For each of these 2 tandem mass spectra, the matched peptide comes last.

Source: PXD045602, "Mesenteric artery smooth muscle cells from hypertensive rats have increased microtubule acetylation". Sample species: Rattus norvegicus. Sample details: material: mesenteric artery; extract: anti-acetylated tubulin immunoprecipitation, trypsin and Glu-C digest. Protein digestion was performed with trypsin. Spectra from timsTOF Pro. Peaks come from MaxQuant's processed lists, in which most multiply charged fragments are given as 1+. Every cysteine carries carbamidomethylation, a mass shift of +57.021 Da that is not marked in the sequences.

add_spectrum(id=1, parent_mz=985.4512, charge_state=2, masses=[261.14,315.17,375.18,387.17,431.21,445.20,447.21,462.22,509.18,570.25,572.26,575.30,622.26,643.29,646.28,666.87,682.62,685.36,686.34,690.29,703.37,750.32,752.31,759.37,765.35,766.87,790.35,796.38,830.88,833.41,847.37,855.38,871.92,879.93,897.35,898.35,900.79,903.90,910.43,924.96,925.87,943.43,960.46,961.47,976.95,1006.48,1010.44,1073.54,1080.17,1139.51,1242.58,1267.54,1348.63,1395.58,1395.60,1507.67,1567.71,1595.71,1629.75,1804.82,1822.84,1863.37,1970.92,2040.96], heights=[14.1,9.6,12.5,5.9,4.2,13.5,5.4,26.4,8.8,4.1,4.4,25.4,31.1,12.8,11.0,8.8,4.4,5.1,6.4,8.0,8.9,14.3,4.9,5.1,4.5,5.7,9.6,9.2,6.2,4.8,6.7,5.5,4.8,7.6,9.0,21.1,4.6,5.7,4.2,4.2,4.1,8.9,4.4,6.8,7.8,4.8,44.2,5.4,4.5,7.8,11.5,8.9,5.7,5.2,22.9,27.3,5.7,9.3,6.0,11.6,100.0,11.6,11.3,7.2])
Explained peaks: 261.14 y2; 375.18 y3; 462.22 y4; 575.30 y5; 960.46 y8; 1073.54 y9; 1348.63 y11; 509.18 b4; 622.26 b5; 750.32 b6; 897.35 b7; 1010.44 b8; 1267.54 b10; 1395.60 b11; 1595.71 b13; 1822.84 b15; 445.20 y4-NH3; 943.43 y8-NH3; 1804.82 b15-H2O; 1567.71 a13; 315.17 int ISN
Proposed sequence: YCGQLQM[+15.9949]IQEQISNLE
Probability: 99%
Mods: oxidation on M7
Precursor mass error: -2.2 ppm
Backbone bonds with an ion: 11 of 15
Residues whose order the peaks leave open: Y1-Q4, Q9-E10

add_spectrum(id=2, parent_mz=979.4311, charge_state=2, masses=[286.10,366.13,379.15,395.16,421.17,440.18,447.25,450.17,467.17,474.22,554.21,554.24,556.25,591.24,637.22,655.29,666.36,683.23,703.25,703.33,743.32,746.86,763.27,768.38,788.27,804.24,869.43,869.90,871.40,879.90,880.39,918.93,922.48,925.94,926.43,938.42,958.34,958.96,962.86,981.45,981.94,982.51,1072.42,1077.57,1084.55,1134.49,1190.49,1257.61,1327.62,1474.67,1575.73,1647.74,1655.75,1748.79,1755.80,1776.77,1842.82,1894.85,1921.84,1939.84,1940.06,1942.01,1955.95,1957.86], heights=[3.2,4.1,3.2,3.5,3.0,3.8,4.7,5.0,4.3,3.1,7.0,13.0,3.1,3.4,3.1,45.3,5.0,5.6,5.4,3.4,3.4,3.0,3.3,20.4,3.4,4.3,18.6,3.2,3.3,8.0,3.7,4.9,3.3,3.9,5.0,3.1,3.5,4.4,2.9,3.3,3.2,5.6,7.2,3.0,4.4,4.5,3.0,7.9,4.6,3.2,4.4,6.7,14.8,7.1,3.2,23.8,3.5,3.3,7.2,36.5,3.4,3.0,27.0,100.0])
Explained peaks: 554.24 y4; 655.29 y5; 768.38 y6; 869.43 y7; 982.51 y8; 1257.61 y11; 1755.80 y15; 1842.82 y16; 467.17 b4; 554.21 b5; 788.27 b7; 1190.49 b11; 1647.74 b15; 1776.77 b16; 1474.67 y13-NH3; 869.90 y15-NH3²⁺; 286.10 b3-H2O; 683.23 b6-H2O; 958.34 b9-H2O; 879.90 b16-H2O²⁺; 880.39 b16-NH3²⁺; 1748.79 a16; 1957.86 prec; 474.22 int TKDE
Proposed sequence: DSTYSM[+15.9949]SSTLTLTKDEY
Probability: 99%
Mods: oxidation on M6
Precursor mass error: -1.7 ppm
Backbone bonds with an ion: 13 of 16
Residues whose order the peaks leave open: T3-Y4, S8-T9, K14-D15